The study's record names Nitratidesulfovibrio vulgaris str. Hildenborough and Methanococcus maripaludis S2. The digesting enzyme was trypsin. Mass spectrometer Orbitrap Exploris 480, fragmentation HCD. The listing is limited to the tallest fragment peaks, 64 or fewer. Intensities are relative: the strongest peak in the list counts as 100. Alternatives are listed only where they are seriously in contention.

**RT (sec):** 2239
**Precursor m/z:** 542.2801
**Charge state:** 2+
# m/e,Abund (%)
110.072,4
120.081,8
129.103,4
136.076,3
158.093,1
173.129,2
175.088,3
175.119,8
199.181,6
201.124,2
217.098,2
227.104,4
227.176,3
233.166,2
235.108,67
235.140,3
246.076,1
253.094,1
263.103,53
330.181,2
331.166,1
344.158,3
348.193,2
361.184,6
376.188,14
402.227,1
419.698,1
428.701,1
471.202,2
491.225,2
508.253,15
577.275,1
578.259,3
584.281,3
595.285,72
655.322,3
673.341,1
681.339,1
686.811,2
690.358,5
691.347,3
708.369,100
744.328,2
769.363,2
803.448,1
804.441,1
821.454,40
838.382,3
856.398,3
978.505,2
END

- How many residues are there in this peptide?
  The peptide is 9 residues long.

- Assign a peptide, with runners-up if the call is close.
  {"DFILSFGER": 0.99}

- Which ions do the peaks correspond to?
  120.081: imm(F)
158.093: y1-NH3
173.129: internal LS-CO
175.119: y1
199.181: internal IL-CO
201.124: internal LS
227.176: internal IL
235.108: a2
263.103: b2
344.158: y3-NH3
348.193: a3
361.184: y3
376.188: b3
402.227: y7-H2O 2+
491.225: y4-NH3
508.253: y4
577.275: y5-H2O
578.259: y5-NH3
595.285: y5
690.358: y6-H2O
691.347: y6-NH3
708.369: y6
803.448: y7-H2O
821.454: y7

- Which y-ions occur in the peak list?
  y1, y3, y4, y5, y6 and y7.

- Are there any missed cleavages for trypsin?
  No.

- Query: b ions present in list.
  b2 and b3.

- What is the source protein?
  Aspartokinase (lysC, Q6LYH4, Methanococcus maripaludis), residues 123 to 131.